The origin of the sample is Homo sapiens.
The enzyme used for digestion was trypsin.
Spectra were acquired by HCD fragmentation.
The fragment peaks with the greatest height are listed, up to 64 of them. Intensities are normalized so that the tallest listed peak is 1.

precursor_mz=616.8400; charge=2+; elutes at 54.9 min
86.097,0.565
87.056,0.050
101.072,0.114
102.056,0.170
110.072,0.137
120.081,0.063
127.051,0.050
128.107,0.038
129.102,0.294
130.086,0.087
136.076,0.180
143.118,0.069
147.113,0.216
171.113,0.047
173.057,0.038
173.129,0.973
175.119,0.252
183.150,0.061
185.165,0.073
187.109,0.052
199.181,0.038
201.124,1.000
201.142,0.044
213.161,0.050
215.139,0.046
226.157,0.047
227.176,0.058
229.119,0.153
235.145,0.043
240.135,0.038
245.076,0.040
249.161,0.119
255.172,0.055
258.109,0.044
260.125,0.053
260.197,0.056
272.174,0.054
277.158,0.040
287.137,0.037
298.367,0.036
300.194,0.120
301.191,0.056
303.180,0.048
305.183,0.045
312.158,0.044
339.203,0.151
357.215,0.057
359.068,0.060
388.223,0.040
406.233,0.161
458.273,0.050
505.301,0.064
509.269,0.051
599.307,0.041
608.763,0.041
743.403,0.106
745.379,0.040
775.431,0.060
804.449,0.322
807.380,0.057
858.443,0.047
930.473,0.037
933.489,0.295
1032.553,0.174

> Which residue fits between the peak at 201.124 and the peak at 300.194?
The distance between the peaks is 99.070, which fits the residue mass of valine (V), 99.068.

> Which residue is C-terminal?
Residue: lysine (K).

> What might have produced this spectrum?
SLVQ(+0.98)GELVTASK
Conf.: 99%

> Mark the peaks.
| m/z | ion |
|---|---|
| 201.12 | b2 |
| 173.13 | a2 |
| 86.10 | imm. L/I |
| 804.45 | y8 |
| 933.49 | y9 |
| 129.10 | y1-H2O |
| 147.11 | y1 |
| 1032.55 | y10 |
| 102.06 | imm. E |
| 406.23 | y4 |
| 229.12 | internal-VQ(+0.98) |
| 300.19 | b3 |
| 130.09 | y1-NH3 |
| 185.17 | internal-LV-CO |
| 505.30 | y5 |
| 260.13 | internal-TAS |
| 213.16 | internal-LV |
| 305.18 | y3 |
| 388.22 | y4-H2O |

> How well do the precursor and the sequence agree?
With a calculated m/z of 616.8403, the error comes to -0.4 ppm.

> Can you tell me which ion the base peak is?
At m/z 201.124: b2, corresponding to the first 2 residues (SL), charge 1+.

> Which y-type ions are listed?
y1, y3, y4, y5, y8, y9 and y10.